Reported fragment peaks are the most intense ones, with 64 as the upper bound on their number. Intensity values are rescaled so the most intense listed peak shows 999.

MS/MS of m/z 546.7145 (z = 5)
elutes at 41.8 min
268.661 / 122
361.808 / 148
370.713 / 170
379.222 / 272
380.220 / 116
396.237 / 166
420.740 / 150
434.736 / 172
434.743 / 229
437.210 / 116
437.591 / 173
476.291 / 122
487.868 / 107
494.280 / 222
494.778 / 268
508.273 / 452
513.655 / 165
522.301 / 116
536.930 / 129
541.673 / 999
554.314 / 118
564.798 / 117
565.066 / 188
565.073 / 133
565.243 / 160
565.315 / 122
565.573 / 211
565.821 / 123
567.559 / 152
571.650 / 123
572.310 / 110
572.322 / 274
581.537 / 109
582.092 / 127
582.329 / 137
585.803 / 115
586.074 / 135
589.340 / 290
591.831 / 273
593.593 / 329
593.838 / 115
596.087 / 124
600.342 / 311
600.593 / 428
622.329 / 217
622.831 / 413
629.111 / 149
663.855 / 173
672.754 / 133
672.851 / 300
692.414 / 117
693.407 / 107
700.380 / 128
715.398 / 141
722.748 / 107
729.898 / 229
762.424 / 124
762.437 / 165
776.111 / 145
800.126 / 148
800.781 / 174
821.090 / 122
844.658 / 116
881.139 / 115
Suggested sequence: RRPTTQQFIDTIIKKYGTHLLIS (confidence 90%)
Calculated mass: 2728.5388 Da
Explained intensity: 17%
Species: Mus musculus
Peaks accounted for:
268.661 / 122 unknown
361.808 / 148 unknown
370.713 / 170 b6++
379.222 / 272 unknown
380.220 / 116 unknown
396.237 / 166 unknown
420.740 / 150 unknown
434.736 / 172 unknown
434.743 / 229 b7++
437.210 / 116 unknown
437.591 / 173 unknown
476.291 / 122 unknown
487.868 / 107 unknown
494.280 / 222 b4-NH3
494.778 / 268 unknown
508.273 / 452 b8++
513.655 / 165 unknown
522.301 / 116 unknown
536.930 / 129 unknown
541.673 / 999 unknown
554.314 / 118 unknown
564.798 / 117 unknown
565.066 / 188 unknown
565.073 / 133 unknown
565.243 / 160 unknown
565.315 / 122 unknown
565.573 / 211 unknown
565.821 / 123 unknown
567.559 / 152 unknown
571.650 / 123 unknown
572.310 / 110 unknown
572.322 / 274 unknown
581.537 / 109 unknown
582.092 / 127 unknown
582.329 / 137 unknown
585.803 / 115 unknown
586.074 / 135 unknown
589.340 / 290 unknown
591.831 / 273 unknown
593.593 / 329 unknown
593.838 / 115 unknown
596.087 / 124 unknown
600.342 / 311 unknown
600.593 / 428 unknown
622.329 / 217 b10++
622.831 / 413 unknown
629.111 / 149 unknown
663.855 / 173 b11-H2O++
672.754 / 133 unknown
672.851 / 300 b11++
692.414 / 117 unknown
693.407 / 107 unknown
700.380 / 128 unknown
715.398 / 141 unknown
722.748 / 107 unknown
729.898 / 229 unknown
762.424 / 124 b19+++
762.437 / 165 unknown
776.111 / 145 unknown
800.126 / 148 b20+++
800.781 / 174 unknown
821.090 / 122 unknown
844.658 / 116 unknown
881.139 / 115 unknown

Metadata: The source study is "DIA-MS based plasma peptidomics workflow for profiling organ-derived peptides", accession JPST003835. This sample is of Mus musculus origin. Sample details: material: cerebellum; extract: endogenous peptide extract. A protease was not used on the sample before the peptides were measured. Measurements were performed with timsTOF HT as the instrument.